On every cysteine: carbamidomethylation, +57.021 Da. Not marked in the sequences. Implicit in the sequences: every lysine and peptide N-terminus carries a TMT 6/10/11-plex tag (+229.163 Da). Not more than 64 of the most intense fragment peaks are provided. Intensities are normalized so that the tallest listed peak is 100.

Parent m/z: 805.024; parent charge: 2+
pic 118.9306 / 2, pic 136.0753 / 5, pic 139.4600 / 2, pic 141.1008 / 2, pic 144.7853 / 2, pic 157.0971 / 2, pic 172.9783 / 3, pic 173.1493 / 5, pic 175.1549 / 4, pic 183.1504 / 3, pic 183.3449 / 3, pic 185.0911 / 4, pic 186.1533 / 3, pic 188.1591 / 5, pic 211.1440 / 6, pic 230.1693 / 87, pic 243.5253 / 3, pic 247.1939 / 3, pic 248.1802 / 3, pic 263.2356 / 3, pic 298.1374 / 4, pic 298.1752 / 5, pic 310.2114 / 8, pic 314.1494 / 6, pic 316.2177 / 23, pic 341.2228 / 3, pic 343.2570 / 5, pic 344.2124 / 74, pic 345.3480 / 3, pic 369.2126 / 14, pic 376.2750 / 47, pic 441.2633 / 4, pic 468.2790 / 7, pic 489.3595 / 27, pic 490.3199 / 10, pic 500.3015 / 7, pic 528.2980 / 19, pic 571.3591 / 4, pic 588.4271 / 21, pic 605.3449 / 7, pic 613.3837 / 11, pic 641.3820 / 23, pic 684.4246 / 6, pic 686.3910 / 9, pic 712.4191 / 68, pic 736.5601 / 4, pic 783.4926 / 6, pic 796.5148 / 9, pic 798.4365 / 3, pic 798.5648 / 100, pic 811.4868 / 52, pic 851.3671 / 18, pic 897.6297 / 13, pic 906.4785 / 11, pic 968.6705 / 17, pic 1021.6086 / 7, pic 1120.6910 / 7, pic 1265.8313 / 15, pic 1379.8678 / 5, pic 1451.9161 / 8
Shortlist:
1. NPSIAVPIVLK: 99%
Modified residues: only the fixed ones
Formula: C70[13C]8H135N15[15N]2O18
Monoisotopic mass: 1608.0380 Da
Backbone bonds with an ion: 9 of 10
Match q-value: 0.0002
Assigned peaks: y1 = 376.2750 | y2 = 489.3595 | y3 = 588.4271 | y5 = 798.5648 | y6 = 897.6297 | y7 = 968.6705 | y10 = 1265.8313 | b1 = 344.2124 | b2 = 441.2633 | b3 = 528.2980 | b4 = 641.3820 | b5 = 712.4191 | b6 = 811.4868 | b9 = 1120.6910 | a1 = 316.2177 | a3 = 500.3015 | a4 = 613.3837 | a5 = 684.4246 | a6 = 783.4926 | precursor-NH3++ = 796.5148 | int PS-CO = 157.0971 | int PI-CO = 183.1504 | int PS = 185.0911 | int PI = 211.1440 | int PSI = 298.1752 | int VPI = 310.2114 | int PSIA = 369.2126 | int PSIAV = 468.2790 | intact tag = 230.1693

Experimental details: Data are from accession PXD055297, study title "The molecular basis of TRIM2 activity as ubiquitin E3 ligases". Organisms in this study: Homo sapiens and Mus musculus. The study identifies ubiquitination substrates of the E3 ligase TRIM2 with ubiquitin-specific proximity labelling and TMT proteomics in transfected HEK293-T cells, maps TMEM106B ubiquitination sites and interactors, and profiles the full proteome of wild type versus TRIM2/TRIM3 double knockout mouse stem cell-derived neurons. Sample conditions: method: TMT isobaric labelling, high pH reversed-phase fractionation, nanoLC-MS/MS DDA; fraction: fraction 7. Enzyme: trypsin. The data were collected using HCD fragmentation.